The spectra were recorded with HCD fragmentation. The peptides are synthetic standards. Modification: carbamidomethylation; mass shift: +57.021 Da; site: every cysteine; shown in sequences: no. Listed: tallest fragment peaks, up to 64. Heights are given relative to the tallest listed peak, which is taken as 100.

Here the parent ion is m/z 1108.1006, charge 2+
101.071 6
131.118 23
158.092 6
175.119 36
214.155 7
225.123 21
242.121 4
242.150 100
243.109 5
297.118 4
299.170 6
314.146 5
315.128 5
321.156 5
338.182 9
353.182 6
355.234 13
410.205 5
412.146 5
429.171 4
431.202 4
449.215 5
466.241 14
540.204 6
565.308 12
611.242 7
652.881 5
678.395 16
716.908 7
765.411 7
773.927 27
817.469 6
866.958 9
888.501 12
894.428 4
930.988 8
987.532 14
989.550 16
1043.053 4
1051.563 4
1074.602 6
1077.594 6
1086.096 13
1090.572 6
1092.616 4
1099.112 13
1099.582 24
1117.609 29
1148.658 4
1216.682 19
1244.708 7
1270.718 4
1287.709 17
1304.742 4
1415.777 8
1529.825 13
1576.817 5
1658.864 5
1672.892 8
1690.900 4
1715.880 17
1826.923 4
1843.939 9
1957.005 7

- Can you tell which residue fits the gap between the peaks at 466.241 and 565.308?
  gap=99.067; residue=valine (V); residue mass=99.068

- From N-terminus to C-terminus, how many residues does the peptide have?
  Its length is 19 residues.

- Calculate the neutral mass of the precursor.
  2214.187 Da, i.e. (m/z − 1.00728) × 2.

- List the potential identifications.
  LQIQGENQAVQTARLVQYR (prob. 99%)

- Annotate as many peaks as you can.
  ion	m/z
immonium Q	101.071
y1-NH3	158.092
y1	175.119
a2	214.155
b2-NH3	225.123
b2	242.150
internal NQ	243.109
internal QGE-H2O	297.118
internal IQG	299.170
internal NQA	314.146
internal QGE	315.128
y2-NH3	321.156
y2	338.182
b3	355.234
internal QGEN	429.171
y3-NH3	449.215
y3	466.241
y4	565.308
y11++	652.881
y5	678.395
y12++	716.908
y13-NH3++	765.411
y13++	773.927
y6-NH3	817.469
y15++	866.958
y7-NH3	888.501
b8-NH3	894.428
y16++	930.988
y17++	987.532
y8-NH3	989.550
y18-NH3++	1043.053
y18++	1051.563
prec-NH3++	1099.582
y9-NH3	1117.609
y10-NH3	1216.682
y11-NH3	1287.709
y11	1304.742
y12-NH3	1415.777
y13-NH3	1529.825
y14-NH3	1658.864
y15-NH3	1715.880
y16-NH3	1843.939

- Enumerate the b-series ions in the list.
  b2 and b3.

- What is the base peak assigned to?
  The ion observed at m/z 242.150 is b2. It represents the first 2 residues (LQ), charge 1+.

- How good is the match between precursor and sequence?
  Theory gives m/z 1108.1007; the error is then -0.1 ppm.

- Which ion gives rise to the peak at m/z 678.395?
  The peak at m/z 678.395 is assigned to y5, which represents the last 5 residues (LVQYR), charge 1+.